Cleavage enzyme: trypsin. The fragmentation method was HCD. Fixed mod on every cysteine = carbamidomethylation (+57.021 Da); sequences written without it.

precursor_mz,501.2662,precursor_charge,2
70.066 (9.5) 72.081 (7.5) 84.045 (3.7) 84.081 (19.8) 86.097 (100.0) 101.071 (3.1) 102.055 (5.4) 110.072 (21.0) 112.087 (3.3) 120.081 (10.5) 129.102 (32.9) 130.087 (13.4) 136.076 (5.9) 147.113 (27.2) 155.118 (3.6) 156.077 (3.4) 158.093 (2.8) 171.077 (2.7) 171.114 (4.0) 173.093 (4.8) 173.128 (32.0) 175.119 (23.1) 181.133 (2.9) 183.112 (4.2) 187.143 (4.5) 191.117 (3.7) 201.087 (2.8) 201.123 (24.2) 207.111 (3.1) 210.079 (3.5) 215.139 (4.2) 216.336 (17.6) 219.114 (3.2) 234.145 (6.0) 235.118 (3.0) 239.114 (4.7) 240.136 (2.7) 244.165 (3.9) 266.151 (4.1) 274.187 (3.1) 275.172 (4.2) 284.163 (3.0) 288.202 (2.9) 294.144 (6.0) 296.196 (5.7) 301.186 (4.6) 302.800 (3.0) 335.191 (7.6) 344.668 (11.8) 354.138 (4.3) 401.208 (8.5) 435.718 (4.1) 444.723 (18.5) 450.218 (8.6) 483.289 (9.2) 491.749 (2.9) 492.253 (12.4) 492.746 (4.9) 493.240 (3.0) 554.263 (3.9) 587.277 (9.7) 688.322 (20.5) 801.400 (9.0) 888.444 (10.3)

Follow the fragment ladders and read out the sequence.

The precursor sits at m/z 501.2662 with charge 2+, so the neutral mass is 1000.518 Da.

y-ion series, C-terminus onward, starting at 19.018 (water plus a proton):
y1 147.113: +128.095 = K
y2 234.145: +87.032 = S
y3 335.191: +101.046 = T
y4 450.218: +115.027 = D
y5 587.277: +137.059 = H
y6 688.322: +101.045 = T
y7 801.400: +113.078 = L/I
y8 888.444: +87.044 = S
MH+ exceeds the last y ion by 113.08, corresponding to L/I

The matched sequence, ISITHDTSK, has a theoretical mass of 1000.519 Da. Telling L from I takes more than these masses.

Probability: 99%
Labelled peaks: 147.113 (y1+), 234.145 (y2+), 335.191 (y3+), 450.218 (y4+), 587.277 (y5+), 294.144 (y5++), 688.322 (y6+), 344.668 (y6++), 801.400 (y7+), 401.208 (y7++), 888.444 (y8+), 444.723 (y8++), 201.123 (b2+), 129.102 (y1-H2O+), 130.087 (y1-NH3+), 435.718 (y8-H2O++), 183.112 (b2-H2O+), 296.196 (b3-H2O+), 173.128 (a2+), 492.746 (parent-NH3++), 187.143 (IT-CO internal), 215.139 (IT internal), 239.114 (TH internal), 354.138 (THD internal), 84.081 (imm. K-NH3), 86.097 (imm. L/I), 110.072 (imm. H)